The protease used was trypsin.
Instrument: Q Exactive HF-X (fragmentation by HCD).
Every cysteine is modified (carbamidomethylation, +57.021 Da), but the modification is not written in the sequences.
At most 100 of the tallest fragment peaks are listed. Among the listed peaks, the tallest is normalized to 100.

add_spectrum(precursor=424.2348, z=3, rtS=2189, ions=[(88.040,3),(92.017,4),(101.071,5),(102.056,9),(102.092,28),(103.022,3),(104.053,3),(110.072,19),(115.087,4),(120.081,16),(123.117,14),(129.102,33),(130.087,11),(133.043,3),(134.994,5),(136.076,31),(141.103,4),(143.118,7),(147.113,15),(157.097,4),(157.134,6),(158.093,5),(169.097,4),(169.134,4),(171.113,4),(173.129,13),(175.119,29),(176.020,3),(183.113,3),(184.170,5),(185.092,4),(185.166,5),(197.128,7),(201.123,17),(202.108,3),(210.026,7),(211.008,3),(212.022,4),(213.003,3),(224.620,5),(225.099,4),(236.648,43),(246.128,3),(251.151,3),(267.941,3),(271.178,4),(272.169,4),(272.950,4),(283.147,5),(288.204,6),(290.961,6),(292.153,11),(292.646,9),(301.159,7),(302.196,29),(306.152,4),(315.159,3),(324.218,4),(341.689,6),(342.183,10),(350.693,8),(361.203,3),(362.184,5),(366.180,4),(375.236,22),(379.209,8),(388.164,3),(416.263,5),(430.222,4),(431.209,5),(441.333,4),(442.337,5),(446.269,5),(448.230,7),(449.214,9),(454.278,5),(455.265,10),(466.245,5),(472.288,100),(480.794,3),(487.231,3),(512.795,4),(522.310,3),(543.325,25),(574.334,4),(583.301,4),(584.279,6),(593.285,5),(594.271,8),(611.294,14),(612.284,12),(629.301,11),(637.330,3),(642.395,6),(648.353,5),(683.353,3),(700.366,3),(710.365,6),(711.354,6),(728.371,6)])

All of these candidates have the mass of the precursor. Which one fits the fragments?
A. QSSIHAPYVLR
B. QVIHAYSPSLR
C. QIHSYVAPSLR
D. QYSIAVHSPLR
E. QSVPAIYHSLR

Pick C, QIHSYVAPSLR.

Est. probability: 99%
Fragment assignments:
101.07 a1
110.07 immonium H
136.08 immonium Y
141.10 int. AP-CO
143.12 int. VA-CO
157.10 int. PS-CO
158.09 y1-NH3
169.10 int. AP
171.11 int. VA
173.13 int. SL-CO
175.12 y1
183.11 int. SL-H2O
185.09 int. PS
201.12 int. SL
224.62 b4-H2O 2+
225.10 int. HS
236.65 y4 2+
251.15 int. IH
271.18 y2-NH3
272.17 y5 2+
288.20 y2
306.15 b5-H2O 2+
315.16 b5 2+
361.20 b3-H2O
362.18 b3-NH3
375.24 y3
379.21 b3
388.16 int. HSY
448.23 b4-H2O
449.21 b4-NH3
454.28 y4-H2O
455.27 y4-NH3
466.25 b4
472.29 y4
487.23 int. HSYV
543.33 y5
611.29 b5-H2O
612.28 b5-NH3
629.30 b5
642.40 y6
710.37 b6-H2O
711.35 b6-NH3
728.37 b6